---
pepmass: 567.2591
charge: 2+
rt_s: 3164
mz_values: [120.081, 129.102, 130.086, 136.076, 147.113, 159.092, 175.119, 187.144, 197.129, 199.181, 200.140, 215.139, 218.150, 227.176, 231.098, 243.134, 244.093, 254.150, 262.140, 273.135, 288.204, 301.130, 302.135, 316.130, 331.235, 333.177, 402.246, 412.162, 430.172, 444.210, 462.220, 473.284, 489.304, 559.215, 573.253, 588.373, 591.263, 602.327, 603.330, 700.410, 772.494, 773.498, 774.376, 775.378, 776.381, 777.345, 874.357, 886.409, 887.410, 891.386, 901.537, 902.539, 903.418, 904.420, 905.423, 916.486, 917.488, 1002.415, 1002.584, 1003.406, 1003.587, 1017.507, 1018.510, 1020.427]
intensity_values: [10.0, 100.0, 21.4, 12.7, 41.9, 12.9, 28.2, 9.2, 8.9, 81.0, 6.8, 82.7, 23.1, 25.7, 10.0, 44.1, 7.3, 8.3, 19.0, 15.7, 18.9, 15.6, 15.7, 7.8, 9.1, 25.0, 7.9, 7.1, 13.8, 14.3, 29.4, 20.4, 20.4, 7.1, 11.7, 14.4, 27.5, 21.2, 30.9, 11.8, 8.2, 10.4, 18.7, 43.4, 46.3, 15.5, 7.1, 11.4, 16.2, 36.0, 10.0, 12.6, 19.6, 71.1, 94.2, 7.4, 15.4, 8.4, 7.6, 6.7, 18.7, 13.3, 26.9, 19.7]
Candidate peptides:
* IENWEEADK - 99%
Modified residues: none
Precursor error: -0.0 ppm
Protein: Ion-translocating oxidoreductase complex subunit C (rnfC, D5RF80)
Protein positions: 118-126
Protein's organism: Fusobacterium nucleatum
Residues whose order the peaks leave open: none
Fragment assignments: y1-H2O+ (129.102), y1-NH3+ (130.086), y1+ (147.113), imm(W) (159.092), a2+ (215.139), b2+ (243.134), y2+ (262.140), y3+ (333.177), internal ENW-H2O (412.162), internal ENW (430.172), y4-H2O+ (444.210), y4+ (462.220), internal ENWE (559.215), y5-H2O+ (573.253), y5+ (591.263), y6+ (777.345), y7-NH3+ (874.357), y7+ (891.386), y8-H2O+ (1002.415), y8-NH3+ (1003.406), y8+ (1020.427)

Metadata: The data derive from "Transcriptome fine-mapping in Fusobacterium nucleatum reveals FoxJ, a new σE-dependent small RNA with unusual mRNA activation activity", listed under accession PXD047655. The biological material was derived from Fusobacterium nucleatum subsp. nucleatum ATCC 23726. Gel band excision with in-gel trypsin digestion, or reduction/alkylation, acetone precipitation, Lys-C/trypsin digestion of total protein; nanoLC-MS/MS on Orbitrap Fusion ETD with EASY-nLC 1000; MaxQuant label-free quantification. Recorded for this sample: strain: ATCC 23726; material: cells; genome: NZ_CP028109.1. Digested with trypsin. How were the spectra acquired? On Orbitrap Fusion, using HCD.